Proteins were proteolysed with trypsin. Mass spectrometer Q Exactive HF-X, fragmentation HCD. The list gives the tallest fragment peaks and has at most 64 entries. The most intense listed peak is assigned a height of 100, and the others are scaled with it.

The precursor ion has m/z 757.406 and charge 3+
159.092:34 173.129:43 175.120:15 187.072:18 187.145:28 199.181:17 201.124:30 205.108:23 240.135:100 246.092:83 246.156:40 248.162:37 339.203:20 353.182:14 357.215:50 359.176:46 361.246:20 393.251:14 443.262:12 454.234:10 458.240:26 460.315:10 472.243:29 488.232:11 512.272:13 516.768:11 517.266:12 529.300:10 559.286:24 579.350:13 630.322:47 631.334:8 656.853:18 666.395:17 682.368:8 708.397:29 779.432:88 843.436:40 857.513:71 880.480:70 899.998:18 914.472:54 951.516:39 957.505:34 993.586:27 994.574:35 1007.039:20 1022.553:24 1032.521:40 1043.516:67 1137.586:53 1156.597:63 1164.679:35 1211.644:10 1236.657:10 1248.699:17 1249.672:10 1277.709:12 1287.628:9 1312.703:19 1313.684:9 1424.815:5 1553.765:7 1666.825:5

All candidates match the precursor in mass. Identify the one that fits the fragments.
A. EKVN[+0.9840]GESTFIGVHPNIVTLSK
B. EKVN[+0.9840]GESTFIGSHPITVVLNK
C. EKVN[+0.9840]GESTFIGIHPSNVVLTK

EKVN[+0.9840]GESTFIGIHPSNVVLTK, candidate C.

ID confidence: 99%
Interpreted peaks: {"240.135": "b(2)-H2O", "248.162": "y(2)", "339.203": "b(3)-H2O", "357.215": "b(3)", "361.246": "y(3)", "454.234": "b(4)-H2O", "460.315": "y(4)", "472.243": "b(4)", "488.232": "b(9)-H2O^2", "857.513": "y(8)", "899.998": "y(17)^2", "957.505": "y(18)^2", "994.574": "y(9)", "1007.039": "y(19)^2", "1164.679": "y(11)"}